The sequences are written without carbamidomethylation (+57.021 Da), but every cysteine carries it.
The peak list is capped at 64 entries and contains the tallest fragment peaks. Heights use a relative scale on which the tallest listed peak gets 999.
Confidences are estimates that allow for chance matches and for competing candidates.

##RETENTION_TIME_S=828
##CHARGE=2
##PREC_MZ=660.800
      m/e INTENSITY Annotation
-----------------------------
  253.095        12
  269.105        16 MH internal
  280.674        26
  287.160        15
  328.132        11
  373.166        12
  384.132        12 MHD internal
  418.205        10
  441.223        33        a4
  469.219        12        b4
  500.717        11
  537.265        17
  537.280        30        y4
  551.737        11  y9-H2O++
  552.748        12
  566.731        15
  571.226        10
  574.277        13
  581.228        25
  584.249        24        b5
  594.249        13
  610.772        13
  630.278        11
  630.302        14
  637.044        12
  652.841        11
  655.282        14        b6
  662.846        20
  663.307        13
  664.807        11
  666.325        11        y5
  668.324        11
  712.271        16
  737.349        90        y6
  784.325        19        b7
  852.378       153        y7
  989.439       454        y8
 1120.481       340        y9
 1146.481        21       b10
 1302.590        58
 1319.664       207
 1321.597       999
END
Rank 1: TVMHDAEQYAR, probability 99%
Explained intensity: 44%; From protein: DNA polymerase III subunit alpha (Amuc_0374, B2UNA1); Organism: Akkermansia muciniphila; Cleavage: one end was not made by the enzyme; Stretches of unproven order: T1-V2, Q8-A10

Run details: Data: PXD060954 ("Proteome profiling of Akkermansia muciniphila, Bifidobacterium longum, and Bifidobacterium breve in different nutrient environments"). The sample comes from Akkermansia muciniphila ATCC BAA-835. Recorded for this sample: strain: ATCC BAA-835; treatment: monoculture; medium: BHI base medium; material: cell pellet; time: 24 h. The sample was digested using trypsin. The experiment used timsTOF Pro as its mass spectrometer.